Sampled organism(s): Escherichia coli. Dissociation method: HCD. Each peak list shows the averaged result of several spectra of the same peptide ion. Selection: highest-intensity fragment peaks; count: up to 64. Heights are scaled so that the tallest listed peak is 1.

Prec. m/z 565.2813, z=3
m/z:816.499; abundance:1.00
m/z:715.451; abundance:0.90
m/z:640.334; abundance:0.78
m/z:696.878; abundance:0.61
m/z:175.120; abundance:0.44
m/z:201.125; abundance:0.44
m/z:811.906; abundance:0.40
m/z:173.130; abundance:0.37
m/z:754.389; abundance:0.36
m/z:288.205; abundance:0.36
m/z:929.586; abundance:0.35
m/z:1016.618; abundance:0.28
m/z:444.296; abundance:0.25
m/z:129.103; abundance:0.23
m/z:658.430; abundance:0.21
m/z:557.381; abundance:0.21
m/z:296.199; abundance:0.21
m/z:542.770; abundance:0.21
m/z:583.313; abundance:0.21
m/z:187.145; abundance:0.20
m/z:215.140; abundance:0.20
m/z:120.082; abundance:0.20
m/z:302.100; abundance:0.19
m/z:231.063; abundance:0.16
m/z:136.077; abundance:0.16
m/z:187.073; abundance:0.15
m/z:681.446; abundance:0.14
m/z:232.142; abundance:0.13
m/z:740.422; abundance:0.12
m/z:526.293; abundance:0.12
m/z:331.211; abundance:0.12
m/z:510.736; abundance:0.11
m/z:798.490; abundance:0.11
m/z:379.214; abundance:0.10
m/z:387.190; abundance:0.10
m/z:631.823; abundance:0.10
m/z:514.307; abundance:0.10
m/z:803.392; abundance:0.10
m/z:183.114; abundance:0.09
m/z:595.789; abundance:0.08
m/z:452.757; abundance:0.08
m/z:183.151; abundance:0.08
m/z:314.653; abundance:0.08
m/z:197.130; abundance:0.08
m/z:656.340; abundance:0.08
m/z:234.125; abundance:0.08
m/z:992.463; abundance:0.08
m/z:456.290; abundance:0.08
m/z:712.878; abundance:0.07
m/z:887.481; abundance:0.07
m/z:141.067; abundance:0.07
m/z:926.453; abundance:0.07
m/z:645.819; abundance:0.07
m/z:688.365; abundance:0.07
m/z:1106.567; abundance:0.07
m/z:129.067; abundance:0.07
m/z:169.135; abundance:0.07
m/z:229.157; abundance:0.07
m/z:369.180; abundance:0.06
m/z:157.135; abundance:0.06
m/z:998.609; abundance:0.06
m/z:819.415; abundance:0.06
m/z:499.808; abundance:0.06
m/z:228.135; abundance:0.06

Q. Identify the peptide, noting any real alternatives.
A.
  AN[+0.9840]DINNFFSRPELR	high

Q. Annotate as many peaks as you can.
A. 120.082 imm F; 175.120 y1; 187.073 b2; 288.205 y2; 302.100 b3; 452.757 y7++; 514.307 y4; 526.293 y8++; 583.313 y9++; 631.823 y10-NH3++; 640.334 y10++; 688.365 y11-NH3++; 696.878 y11++; 754.389 y12++; 803.392 y13-NH3++; 811.906 y13++; 887.481 y7-NH3

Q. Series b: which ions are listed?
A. b2 and b3.

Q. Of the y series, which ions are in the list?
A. y1, y2, y4, y7, y8, y9, y10, y11, y12 and y13.